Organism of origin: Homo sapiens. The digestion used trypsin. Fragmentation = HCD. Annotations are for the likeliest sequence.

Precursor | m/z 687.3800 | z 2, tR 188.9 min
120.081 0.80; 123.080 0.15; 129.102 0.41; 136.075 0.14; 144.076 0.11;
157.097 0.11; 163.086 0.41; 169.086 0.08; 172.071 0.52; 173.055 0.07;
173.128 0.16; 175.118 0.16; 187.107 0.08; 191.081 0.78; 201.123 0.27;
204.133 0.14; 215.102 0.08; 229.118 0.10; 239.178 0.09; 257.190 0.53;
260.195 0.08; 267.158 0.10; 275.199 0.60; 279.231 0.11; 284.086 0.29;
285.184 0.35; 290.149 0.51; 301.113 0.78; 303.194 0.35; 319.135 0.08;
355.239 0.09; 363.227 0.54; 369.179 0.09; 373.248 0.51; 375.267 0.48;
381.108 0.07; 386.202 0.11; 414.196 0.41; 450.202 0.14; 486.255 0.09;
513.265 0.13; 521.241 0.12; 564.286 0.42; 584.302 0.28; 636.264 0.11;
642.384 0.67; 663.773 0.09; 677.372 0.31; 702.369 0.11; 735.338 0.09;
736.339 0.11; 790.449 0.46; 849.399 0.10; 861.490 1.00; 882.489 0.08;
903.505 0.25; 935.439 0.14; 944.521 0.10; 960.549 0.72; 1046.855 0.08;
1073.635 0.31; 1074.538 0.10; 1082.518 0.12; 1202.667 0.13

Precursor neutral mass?
A neutral mass of 1372.745 Da follows from (m/z − 1.00728) × 2.

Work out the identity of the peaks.
  175.12 y1 +R
  564.29 y5
  677.37 y6 +L
  790.45 y7 +L
  861.49 y8 +A
  960.55 y9 +V
  1073.64 y10 +I
  172.07 b1 +(carb)-Q
  301.11 b2 +E
  414.20 b3 +I
  513.27 b4 +V
  584.30 b5 +A
  284.09 b2-17
  144.08 a1
  386.20 a3
  120.08 imm(F)

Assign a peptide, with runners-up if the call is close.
{"(carb)-QEIVALLNAFGR": "confident, 99%"}

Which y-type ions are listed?
y1, y5, y6, y7, y8, y9 and y10.

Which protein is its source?
ERO1-like protein beta (ERO1B, Q86YB8), residues 437 to 448.

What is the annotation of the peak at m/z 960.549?
m/z 960.549 represents y9, namely the last 9 residues (VALLNAFGR), charge 1+.